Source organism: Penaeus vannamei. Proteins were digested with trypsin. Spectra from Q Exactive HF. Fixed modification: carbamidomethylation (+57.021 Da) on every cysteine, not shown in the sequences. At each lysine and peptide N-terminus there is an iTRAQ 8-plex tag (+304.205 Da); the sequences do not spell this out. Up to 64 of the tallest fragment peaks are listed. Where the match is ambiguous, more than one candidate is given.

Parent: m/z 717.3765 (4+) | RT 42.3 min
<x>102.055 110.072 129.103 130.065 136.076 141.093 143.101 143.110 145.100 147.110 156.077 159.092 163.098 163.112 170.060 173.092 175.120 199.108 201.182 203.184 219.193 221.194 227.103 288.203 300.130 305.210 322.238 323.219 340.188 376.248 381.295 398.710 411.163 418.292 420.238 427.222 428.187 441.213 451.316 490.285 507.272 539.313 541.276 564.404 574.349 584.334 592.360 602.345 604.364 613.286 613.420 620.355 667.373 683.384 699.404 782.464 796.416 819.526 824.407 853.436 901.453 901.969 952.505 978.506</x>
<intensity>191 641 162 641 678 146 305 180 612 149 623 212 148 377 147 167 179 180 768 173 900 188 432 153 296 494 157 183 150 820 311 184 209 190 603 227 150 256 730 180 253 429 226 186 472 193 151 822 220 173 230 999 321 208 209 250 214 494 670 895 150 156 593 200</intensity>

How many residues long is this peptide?
A total of 20 residues.

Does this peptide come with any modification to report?
No, none to report.

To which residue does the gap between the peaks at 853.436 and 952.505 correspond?
The distance between the peaks is 99.069, which fits the residue mass of valine (V), 99.068.

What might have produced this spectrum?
{"AYQEGVITEEDAKPWLQGSH": "99%"}

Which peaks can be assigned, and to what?
156.077 → y1
300.130 → y3
428.187 → y4
541.276 → y5
824.407 → y7
901.453 → y13 2+
376.248 → b1
539.313 → b2
667.373 → b3
796.416 → b4
853.436 → b5
952.505 → b6
411.163 → y4-NH3
102.055 → immonium E
110.072 → immonium H
136.076 → immonium Y
159.092 → immonium W

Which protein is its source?
Anti-lipopolysaccharide factor like protein (C7M84_010285, A0A3R7MWL6), residues 140 to 159.

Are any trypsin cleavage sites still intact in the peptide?
No missed sites.